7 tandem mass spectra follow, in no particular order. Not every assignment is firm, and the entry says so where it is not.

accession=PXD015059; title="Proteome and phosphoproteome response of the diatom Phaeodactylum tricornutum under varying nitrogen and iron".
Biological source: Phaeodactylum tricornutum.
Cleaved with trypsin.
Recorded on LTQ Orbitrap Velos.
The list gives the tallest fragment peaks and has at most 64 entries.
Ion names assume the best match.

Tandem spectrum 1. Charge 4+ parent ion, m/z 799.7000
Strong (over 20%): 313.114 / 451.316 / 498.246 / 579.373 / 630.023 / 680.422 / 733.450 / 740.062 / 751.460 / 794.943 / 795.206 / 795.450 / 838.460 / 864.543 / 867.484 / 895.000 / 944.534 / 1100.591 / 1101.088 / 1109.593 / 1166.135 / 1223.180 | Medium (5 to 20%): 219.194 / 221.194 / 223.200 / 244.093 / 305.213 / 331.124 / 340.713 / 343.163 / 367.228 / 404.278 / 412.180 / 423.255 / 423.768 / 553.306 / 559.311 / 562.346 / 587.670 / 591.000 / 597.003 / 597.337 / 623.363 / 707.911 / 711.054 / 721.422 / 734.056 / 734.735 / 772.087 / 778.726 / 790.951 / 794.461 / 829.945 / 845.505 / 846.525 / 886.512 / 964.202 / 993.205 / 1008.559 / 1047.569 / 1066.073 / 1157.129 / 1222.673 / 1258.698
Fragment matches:
451.316: y1 +K(+304.21)
579.373: y2 +Q
680.422: y3 +T
340.713: y3^2+
751.460: y4 +A
864.543: y5 +L
404.278: b1 +(+304.21)-V
623.363: b9^2+
721.422: b11^2+ +PV
794.943: b12^2+ +M(+15.99)
838.460: b13^2+ +S
895.000: b14^2+ +I
944.534: b15^2+ +V
1008.559: b16^2+ +Q
1066.073: b17^2+ +D
1109.593: b18^2+ +S
1166.135: b19^2+ +L
1222.673: b20^2+ +L
562.346: y2-NH3
733.450: y4-H2O
367.228: y4-H2O^2+
846.525: y5-H2O
423.768: y5-H2O^2+
795.450: y12-NH3^2+
829.945: b13-NH3^2+
1100.591: b18-H2O^2+
1101.088: b18-NH3^2+
1157.129: b19-H2O^2+
795.206: p-NH3^4+
244.093: int. QD
313.114: int. QDS-H2O
331.124: int. QDS
343.163: int. VQD
305.213: intact tag
1223.180: b20^2+ iso1
Peptide call: (+304.21)-VIVSGQSNRPVM(+15.99)SIVQDSLLATQK(+304.21) as its M+1 isotope
Certainty: 0.98

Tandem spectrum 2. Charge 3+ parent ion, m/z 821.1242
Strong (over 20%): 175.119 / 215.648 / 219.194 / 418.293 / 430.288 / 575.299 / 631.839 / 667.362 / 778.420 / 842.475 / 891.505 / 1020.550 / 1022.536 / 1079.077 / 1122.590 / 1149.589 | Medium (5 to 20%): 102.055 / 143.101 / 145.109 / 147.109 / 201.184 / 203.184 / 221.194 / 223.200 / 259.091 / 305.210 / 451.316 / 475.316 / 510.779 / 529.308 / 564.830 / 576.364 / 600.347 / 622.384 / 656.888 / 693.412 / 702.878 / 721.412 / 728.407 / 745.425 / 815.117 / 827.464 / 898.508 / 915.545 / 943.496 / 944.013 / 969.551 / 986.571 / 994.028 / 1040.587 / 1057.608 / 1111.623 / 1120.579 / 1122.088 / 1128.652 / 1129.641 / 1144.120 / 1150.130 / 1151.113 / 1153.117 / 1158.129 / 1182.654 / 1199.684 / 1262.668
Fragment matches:
175.119: y1 +R
430.288: y3 +VR
215.648: y3^2+
745.425: y6 +ISD
915.545: y8 +AV
986.571: y9 +A
1057.608: y10 +A
529.308: y10^2+
1128.652: y11 +A
564.830: y11^2+
1199.684: y12 +A
600.347: y12^2+
656.888: y13^2+ +L
721.412: y14^2+ +E
842.475: y16^2+ +LQ(+0.98)
943.496: y18^2+ +SD
994.028: y19^2+ +T
1022.536: y20^2+ +G
418.293: b1 +(+304.21)-L
475.316: b2 +G
576.364: b3 +T
778.420: b5 +SD
891.505: b6 +L
1020.550: b7 +Q(+0.98)
1149.589: b8 +E
1262.668: b9 +L
1144.120: b20^2+
728.407: y6-NH3
827.464: y7-NH3
898.508: y8-NH3
969.551: y9-NH3
1040.587: y10-NH3
1111.623: y11-NH3
1182.654: y12-NH3
815.117: p-H2O^3+
259.091: int. Q(+0.98)E
102.055: immonium E
305.210: intact tag
Peptide call: (+304.21)-LGTSDLQ(+0.98)ELAAAAAVISDVRR
Certainty: 0.99

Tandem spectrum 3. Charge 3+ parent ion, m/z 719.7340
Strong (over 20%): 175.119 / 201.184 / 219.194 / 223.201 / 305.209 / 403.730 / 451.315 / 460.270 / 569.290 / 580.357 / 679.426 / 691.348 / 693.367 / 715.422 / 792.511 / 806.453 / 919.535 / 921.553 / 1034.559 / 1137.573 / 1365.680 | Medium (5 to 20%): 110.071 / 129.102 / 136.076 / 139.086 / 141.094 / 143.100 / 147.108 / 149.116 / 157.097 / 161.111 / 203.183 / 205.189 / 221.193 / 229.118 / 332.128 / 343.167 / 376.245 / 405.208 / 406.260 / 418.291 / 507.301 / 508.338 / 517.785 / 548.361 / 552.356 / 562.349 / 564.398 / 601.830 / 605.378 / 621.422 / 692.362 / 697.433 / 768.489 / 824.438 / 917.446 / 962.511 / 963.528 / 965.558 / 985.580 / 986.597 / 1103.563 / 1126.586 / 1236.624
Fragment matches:
451.315: y1 +K(+304.21)
580.357: y2 +E
679.426: y3 +V
792.511: y4 +L
921.553: y5 +E
406.260: b1 +(+304.21)-T
507.301: b2 +T
693.367: b4 +GE
806.453: b5 +I
919.535: b6 +L
1034.559: b7 +D
1137.573: b8 +C
1236.624: b9 +V
1365.680: b10 +E
562.349: y2-H2O
229.118: int. LD
332.128: int. LDC
305.209: intact tag
Peptide call: (+304.21)-TTGEILDCVELVEK(+304.21)
Certainty: 0.99

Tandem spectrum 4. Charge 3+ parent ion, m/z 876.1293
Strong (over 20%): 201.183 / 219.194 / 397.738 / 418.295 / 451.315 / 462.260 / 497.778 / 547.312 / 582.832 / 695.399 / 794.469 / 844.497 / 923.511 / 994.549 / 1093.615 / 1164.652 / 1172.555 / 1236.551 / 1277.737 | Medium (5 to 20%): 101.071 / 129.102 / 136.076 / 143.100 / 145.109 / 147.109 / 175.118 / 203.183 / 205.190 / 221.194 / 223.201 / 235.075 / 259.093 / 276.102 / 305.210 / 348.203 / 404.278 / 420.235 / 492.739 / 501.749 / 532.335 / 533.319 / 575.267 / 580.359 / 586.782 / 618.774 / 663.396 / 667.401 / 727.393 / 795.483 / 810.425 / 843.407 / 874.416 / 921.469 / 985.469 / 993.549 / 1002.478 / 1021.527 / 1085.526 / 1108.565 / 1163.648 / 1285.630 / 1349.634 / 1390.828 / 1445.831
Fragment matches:
451.315: y1 +K(+304.21)
580.359: y2 +E
1002.478: y5 +QMM(+31.99)
501.749: y5^2+
575.267: y6^2+ +M(+15.99)
1236.551: y7 +S
618.774: y7^2+
1349.634: y8 +I
418.295: b1 +(+304.21)-L
532.335: b2 +N
695.399: b3 +Y
794.469: b4 +V
923.511: b5 +E
994.549: b6 +A
1093.615: b7 +V
1164.652: b8 +A
1277.737: b9 +L
1390.828: b10 +I
985.469: y5-NH3
492.739: y5-H2O^2+
1085.526: y6-CH4SO
1172.555: y7-CH4SO
586.782: y7-CH4SO^2+
1285.630: y8-CH4SO
667.401: a3
235.075: int. SM(+15.99)
276.102: int. M(+15.99)Q
101.071: immonium Q
136.076: immonium Y
305.210: intact tag
Peptide call: (+304.21)-LNYVEAVALISM(+15.99)QMM(+31.99)EK(+304.21)
Certainty: 0.45
Other contenders: (+304.21)-LNYVEAVALISM(+15.99)QM(+31.99)MEK(+304.21), probability 0.45

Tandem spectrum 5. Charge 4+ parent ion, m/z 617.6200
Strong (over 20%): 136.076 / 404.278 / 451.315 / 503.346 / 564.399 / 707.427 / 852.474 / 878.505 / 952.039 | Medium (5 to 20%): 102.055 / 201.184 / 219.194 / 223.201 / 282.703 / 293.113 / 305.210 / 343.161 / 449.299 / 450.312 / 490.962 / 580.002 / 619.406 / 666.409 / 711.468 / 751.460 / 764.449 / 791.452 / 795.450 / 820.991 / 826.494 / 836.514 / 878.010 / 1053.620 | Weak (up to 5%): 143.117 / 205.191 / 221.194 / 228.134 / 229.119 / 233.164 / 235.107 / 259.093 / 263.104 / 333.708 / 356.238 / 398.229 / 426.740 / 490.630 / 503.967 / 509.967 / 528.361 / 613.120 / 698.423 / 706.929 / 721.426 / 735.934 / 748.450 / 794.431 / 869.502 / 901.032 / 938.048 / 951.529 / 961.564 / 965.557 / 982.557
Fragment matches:
451.315: y1 +K(+304.21)
564.399: y2 +I
282.703: y2^2+
711.468: y3 +F
356.238: y3^2+
826.494: y4 +D
982.557: y14^2+
404.278: b1 +(+304.21)-V
503.346: b2 +V
820.991: b12^2+
878.505: b13^2+ +D
952.039: b14^2+ +F
228.134: int. NL
235.107: int. DF-CO
263.104: int. DF
305.210: intact tag
Peptide call: (+304.21)-VVIGGRRQNLQDDFIK(+304.21) as its M+1 isotope
Certainty: 0.60

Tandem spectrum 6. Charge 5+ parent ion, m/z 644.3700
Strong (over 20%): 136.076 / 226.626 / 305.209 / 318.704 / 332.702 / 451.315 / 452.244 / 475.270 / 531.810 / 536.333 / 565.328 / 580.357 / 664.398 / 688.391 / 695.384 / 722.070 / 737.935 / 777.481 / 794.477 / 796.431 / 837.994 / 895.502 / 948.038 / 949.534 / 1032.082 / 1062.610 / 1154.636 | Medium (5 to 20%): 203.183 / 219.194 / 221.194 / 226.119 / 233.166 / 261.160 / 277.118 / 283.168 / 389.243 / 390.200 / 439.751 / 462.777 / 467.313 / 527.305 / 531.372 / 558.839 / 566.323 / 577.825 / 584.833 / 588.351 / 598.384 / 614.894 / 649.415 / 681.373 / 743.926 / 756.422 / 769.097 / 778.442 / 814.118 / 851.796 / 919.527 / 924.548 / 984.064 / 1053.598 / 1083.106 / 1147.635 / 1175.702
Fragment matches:
451.315: y1 +K(+304.21)
580.357: y2 +E
695.384: y3 +D
796.431: y4 +T
895.502: y5 +V
737.935: y7^2+ +FK(+304.21)
794.477: y8^2+ +L
837.994: y9^2+ +S
919.527: y10^2+ +Y
948.038: y11^2+ +G
1032.082: y13^2+ +PA
688.391: y13^3+
722.070: y14^3+ +T
851.796: y17^3+ +LFE
452.244: b1 +(+304.21)-M(+15.99)
565.328: b2 +L
664.398: b3 +V
777.481: b4 +L
924.548: b5 +F
1053.598: b6 +E
1154.636: b7 +T
226.119: int. PAG
261.160: int. LF
277.118: int. FE
390.200: int. LFE
136.076: immonium Y
305.209: intact tag
Peptide call: (+304.21)-M(+15.99)LVLFETPAGYSLFK(+304.21)VTDEK(+304.21) as its M+1 isotope
Certainty: 0.99

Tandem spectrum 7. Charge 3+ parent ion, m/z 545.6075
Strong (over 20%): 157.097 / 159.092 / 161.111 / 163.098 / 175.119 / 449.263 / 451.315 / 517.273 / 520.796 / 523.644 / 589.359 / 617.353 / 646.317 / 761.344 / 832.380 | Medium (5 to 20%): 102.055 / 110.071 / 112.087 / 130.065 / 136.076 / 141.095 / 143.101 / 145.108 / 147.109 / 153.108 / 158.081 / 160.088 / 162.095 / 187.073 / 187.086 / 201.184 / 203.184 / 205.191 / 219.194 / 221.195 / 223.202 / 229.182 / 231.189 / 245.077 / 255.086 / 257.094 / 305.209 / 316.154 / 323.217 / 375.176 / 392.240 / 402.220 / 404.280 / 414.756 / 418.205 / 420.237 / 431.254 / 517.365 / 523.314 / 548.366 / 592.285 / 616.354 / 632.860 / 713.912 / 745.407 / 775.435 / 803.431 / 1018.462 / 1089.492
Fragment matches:
175.119: y1 +R
418.205: y3 +NQ(+0.98)
517.273: y4 +V
646.317: y5 +E
761.344: y6 +D
832.380: y7 +A
1018.462: y8 +W
1089.492: y9 +A
392.240: b1 +(+304.21)-S
449.263: b2 +G
617.353: b4 +PA
803.431: b5 +W
431.254: b2-H2O
589.359: a4
775.435: a5
187.073: int. AD
245.077: int. DE
102.055: immonium E
112.087: immonium R-NH3
159.092: immonium W
Peptide call: (+304.21)-SGPAWADEVNQ(+0.98)R
Certainty: 0.95